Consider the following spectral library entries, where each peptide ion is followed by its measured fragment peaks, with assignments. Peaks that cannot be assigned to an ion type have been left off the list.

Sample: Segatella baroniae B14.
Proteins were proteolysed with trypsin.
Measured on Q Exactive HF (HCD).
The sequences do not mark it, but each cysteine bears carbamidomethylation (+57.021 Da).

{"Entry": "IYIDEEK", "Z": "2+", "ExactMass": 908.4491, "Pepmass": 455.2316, "ions": [[84.045, 1, "imm(E-H2O)"], [84.081, 6, "imm(K-NH3)"], [86.097, 100, "imm(L/I)"], [102.055, 1, "imm(E)"], [129.102, 9, "y1-H2O"], [130.086, 4, "y1-NH3"], [136.076, 55, "imm(Y)"], [147.113, 8, "y1"], [201.123, 1, "int. ID-CO"], [217.081, 1, "int. DE-CO"], [229.118, 5, "int. ID"], [245.077, 5, "int. DE"], [249.160, 46, "a2"], [258.145, 9, "y2-H2O"], [259.093, 3, "int. EE"], [276.155, 12, "y2"], [277.155, 12, "b2"], [358.161, 6, "int. IDE"], [374.119, 5, "int. DEE"], [387.187, 10, "y3-H2O"], [392.182, 3, "int. YID"], [405.198, 7, "y3"], [487.204, 3, "int. IDEE"], [502.216, 1, "y4-H2O"], [503.203, 1, "y4-NH3"], [520.225, 18, "y4"], [615.300, 1, "y5-H2O"], [633.309, 33, "y5"], [796.371, 16, "y6"]]}
Confidence in the match: high

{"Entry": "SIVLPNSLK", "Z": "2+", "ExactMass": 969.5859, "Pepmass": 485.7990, "ions": [[70.066, 7, "imm(P)"], [72.081, 16, "imm(V)"], [84.081, 7, "imm(K-NH3)"], [86.097, 26, "imm(L/I)"], [87.056, 5, "imm(N)"], [129.102, 8, "y1-H2O"], [130.086, 6, "y1-NH3"], [147.113, 10, "y1"], [173.128, 100, "a2"], [185.164, 9, "int. IV-CO"], [201.123, 37, "b2"], [212.102, 4, "int. PN"], [213.159, 4, "int. IV"], [260.196, 1, "y2"], [279.665, 3, "y5 2+"], [281.124, 2, "int. PNS-H2O"], [299.134, 6, "int. PNS"], [300.191, 11, "b3"], [347.228, 4, "y3"], [412.218, 4, "int. LPNS"], [461.271, 2, "y4"], [540.314, 2, "y5-H2O"], [541.299, 2, "y5-NH3"], [558.324, 40, "y5"], [671.409, 11, "y6"], [770.476, 18, "y7"]]}
Confidence in the match: high

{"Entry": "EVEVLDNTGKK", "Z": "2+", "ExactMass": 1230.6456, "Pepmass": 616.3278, "ions": [[86.097, 100, "imm(L/I)"], [102.056, 22, "a1"], [129.103, 75, "y1-H2O"], [130.087, 25, "y1-NH3"], [147.113, 48, "y1"], [201.124, 99, "a2"], [211.108, 48, "b2-H2O"], [229.118, 42, "b2"], [230.077, 11, "int. DN"], [287.172, 11, "int. TGK"], [332.229, 9, "y3"], [340.151, 40, "b3-H2O"], [343.161, 16, "int. LDN"], [358.162, 29, "b3"], [437.754, 10, "y8 2+"], [439.221, 12, "b4-H2O"], [493.271, 20, "y9-H2O 2+"], [547.322, 24, "y5"], [607.326, 28, "prec-H2O 2+"], [662.349, 49, "y6"], [775.432, 97, "y7"], [874.499, 51, "y8"], [985.534, 12, "y9-H2O"]]}
Confidence in the match: high